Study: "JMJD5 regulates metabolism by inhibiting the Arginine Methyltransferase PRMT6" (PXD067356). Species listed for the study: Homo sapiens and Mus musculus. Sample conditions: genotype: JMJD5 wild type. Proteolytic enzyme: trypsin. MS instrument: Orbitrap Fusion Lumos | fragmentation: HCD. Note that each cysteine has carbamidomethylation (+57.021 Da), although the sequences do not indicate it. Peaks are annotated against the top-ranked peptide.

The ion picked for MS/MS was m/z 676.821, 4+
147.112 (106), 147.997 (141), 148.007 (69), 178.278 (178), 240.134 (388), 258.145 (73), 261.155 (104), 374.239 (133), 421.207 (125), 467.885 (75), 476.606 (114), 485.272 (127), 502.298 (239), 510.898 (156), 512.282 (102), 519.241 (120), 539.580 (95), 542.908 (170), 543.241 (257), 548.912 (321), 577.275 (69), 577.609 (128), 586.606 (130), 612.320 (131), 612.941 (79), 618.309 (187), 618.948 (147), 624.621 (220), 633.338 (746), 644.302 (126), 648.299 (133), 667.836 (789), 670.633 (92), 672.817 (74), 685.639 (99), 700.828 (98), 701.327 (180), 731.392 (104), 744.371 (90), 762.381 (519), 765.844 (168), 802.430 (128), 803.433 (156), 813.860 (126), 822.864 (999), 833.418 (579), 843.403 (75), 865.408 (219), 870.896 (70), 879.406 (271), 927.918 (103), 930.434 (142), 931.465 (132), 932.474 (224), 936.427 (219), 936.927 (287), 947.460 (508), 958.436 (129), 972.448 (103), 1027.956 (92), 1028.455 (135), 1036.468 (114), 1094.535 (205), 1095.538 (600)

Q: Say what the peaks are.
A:
147.112: y1+ +K
374.239: y3+ +NL
502.298: y4+ +Q
633.338: y5+ +M
762.381: y6+ +E
833.418: y7+ +A
947.460: y8+ +N
644.302: b10++
701.327: b11++ +N
467.885: b11+++
765.844: b12++ +E
510.898: b12+++
822.864: b13++ +N
548.912: b13+++
879.406: b14++ +L
586.606: b14+++
936.427: b15++ +N
624.621: b15+++
648.299: b16+++ +A
1036.468: b17++ +E
485.272: y4-NH3+
744.371: y6-H2O+
930.434: y8-NH3+
700.828: y12-NH3++
813.860: b13-H2O++
870.896: b14-NH3++
927.918: b15-NH3++
1027.956: b17-NH3++
936.927: b15++ iso1
1028.455: b17-NH3++ iso1

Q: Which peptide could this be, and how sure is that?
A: EDHVNRNREHNENLNAEMQNLK 0.99

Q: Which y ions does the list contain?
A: y1, y3, y4, y5, y6, y7 and y8.